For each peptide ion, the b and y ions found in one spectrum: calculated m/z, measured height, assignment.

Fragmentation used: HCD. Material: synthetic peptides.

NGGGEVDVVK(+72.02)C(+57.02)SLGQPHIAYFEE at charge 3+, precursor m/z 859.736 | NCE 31
148.060 100 y(1)
172.072 33 b(2)
229.093 20 b(3)
286.115 21 b(4)
415.157 22 b(5)
424.171 24 y(3)
514.256 29 b(10) 2+
629.253 27 b(7)
637.788 2 b(12) 2+
652.320 9 y(11) 2+
695.836 2 y(12) 2+
728.321 36 b(8)
771.356 9 y(6)
786.870 32 b(15) 2+
827.389 39 b(9)
835.396 6 b(16) 2+
908.415 21 y(7)
974.977 10 y(16) 2+
1005.468 12 y(8)
1027.505 29 b(10)
1082.025 2 y(18) 2+
1133.526 12 y(9)
1190.548 26 y(10)
1303.632 1 y(11)

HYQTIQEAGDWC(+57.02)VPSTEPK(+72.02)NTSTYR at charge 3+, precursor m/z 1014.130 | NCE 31
175.119 23 y(1)
301.130 11 b(2)
322.164 6 b(5) 2+
338.182 6 y(2)
429.188 6 b(3)
439.230 2 y(3)
450.714 6 b(7) 2+
486.233 12 b(8) 2+
519.764 44 y(8) 2+
526.262 14 y(4)
530.236 2 b(4)
572.257 5 b(10) 2+
627.310 11 y(5)
643.320 19 b(5)
665.297 24 b(11) 2+
726.852 64 y(12) 2+
741.353 11 y(6)
771.378 10 b(6)
900.421 14 b(7)
941.469 9 y(7)
971.458 16 b(8)
1006.955 12 y(16) 2+
1028.480 9 b(9)
1035.465 7 y(17) 2+
1038.521 74 y(8)
1143.506 23 b(10)
1167.564 9 y(9)
1268.612 11 y(10)
1306.600 2 y(22) 2+
1329.586 26 b(11)
1355.644 10 y(11)
1452.697 100 y(12)
1551.765 6 y(13)
1685.738 4 b(14)

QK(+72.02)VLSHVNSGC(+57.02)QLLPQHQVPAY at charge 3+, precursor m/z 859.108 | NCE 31
182.081 17 y(1)
253.118 8 y(2)
329.182 14 b(2)
350.171 100 y(3)
428.250 6 b(3)
449.239 19 y(4)
470.238 5 y(8) 2+
489.772 2 b(8) 2+
533.288 7 b(9) 2+
714.357 7 y(6)
755.877 3 y(13) 2+
765.425 12 b(6)
864.494 6 b(7)
939.468 21 y(8)
978.537 4 b(8)
1052.552 4 y(9)
1122.590 2 b(10)
1510.747 3 y(13)

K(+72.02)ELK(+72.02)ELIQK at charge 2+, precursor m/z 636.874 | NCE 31
147.113 100 y(1)
275.171 28 y(2)
330.166 65 b(2)
388.255 14 y(3)
443.250 44 b(3)
501.340 12 y(4)
630.382 20 y(5)
643.366 6 b(4)
772.409 36 b(5)
830.498 17 y(6)
885.493 9 b(6)
943.582 59 y(7)
998.577 1 b(7)
1072.625 16 y(8)

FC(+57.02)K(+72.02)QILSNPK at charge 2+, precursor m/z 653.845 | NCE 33
147.113 100 y(1)
244.166 44 y(2)
358.208 27 y(3)
445.241 27 y(4)
558.325 29 y(5)
799.467 25 y(7)
999.583 27 y(8)

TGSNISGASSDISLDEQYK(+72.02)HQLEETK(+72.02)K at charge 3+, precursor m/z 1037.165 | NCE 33
147.113 76 y(1)
159.076 39 b(2)
246.108 35 b(3)
347.229 45 y(2)
360.151 100 b(4)
448.277 55 y(3)
473.235 91 b(5)
577.319 61 y(4)
706.362 39 y(5)
819.446 55 y(6)
947.504 52 y(7)
1084.563 79 y(8)
1284.679 74 y(9)
1319.130 58 y(22) 2+

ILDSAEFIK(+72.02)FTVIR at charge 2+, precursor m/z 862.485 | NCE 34
175.119 51 y(1)
227.175 36 b(2)
288.203 16 y(2)
342.202 23 b(3)
387.271 15 y(3)
429.234 5 b(4)
488.319 27 y(4)
500.271 3 b(5)
629.314 4 b(6)
635.388 44 y(5)
776.383 9 b(7)
835.504 99 y(6)
948.588 69 y(7)
1095.656 100 y(8)
1224.699 91 y(9)
1295.736 34 y(10)
1382.768 42 y(11)
1497.795 81 y(12)
1610.879 7 y(13)

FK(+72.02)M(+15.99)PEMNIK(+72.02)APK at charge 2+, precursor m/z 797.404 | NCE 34
147.113 23 y(1)
244.166 42 y(2)
315.203 19 y(3)
348.192 100 b(2)
495.227 15 b(3)
515.319 16 y(4)
628.403 7 y(5)
742.446 7 y(6)
873.486 13 y(7)
1099.582 67 y(9)
1246.617 10 y(10)

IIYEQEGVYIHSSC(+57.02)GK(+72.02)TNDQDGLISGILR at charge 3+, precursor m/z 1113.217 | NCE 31
175.119 30 y(1)
227.175 100 b(2)
273.174 1 y(5) 2+
288.203 39 y(2)
390.239 32 b(3)
401.287 1 y(3)
458.309 31 y(4)
519.281 11 b(4)
545.341 56 y(5)
647.340 5 b(5)
650.846 2 y(12) 2+
658.425 42 y(6)
673.343 1 b(11) 2+
701.370 4 y(13) 2+
716.859 2 b(12) 2+
771.509 8 y(7)
776.383 17 b(6)
801.428 3 y(14) 2+
828.530 46 y(8)
829.939 2 y(15) 2+
833.404 12 b(7)
932.472 13 b(8)
943.557 30 y(9)
953.470 1 y(17) 2+
1071.616 34 y(10)
1076.504 2 b(18) 2+
1095.536 28 b(9)
1186.643 21 y(11)
1253.124 9 y(22) 2+
1300.686 16 y(12)
1340.613 2 b(23) 2+
1345.679 4 b(11)
1346.156 2 y(24) 2+
1401.733 17 y(13)
1474.706 2 y(26) 2+
1519.743 1 b(13)
1582.266 4 b(28) 2+
1601.849 5 y(14)
1658.871 3 y(15)
1679.773 3 b(14)
2037.959 1 b(17)

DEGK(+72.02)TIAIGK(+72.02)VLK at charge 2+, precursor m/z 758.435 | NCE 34
147.113 26 y(1)
245.077 40 b(2)
260.197 14 y(2)
302.098 8 b(3)
359.265 17 y(3)
502.214 12 b(4)
559.381 7 y(4)
603.262 6 b(5)
616.403 55 y(5)
729.487 41 y(6)
800.524 82 y(7)
913.608 47 y(8)
1014.656 100 y(9)
1214.772 4 y(10)
1271.793 9 y(11)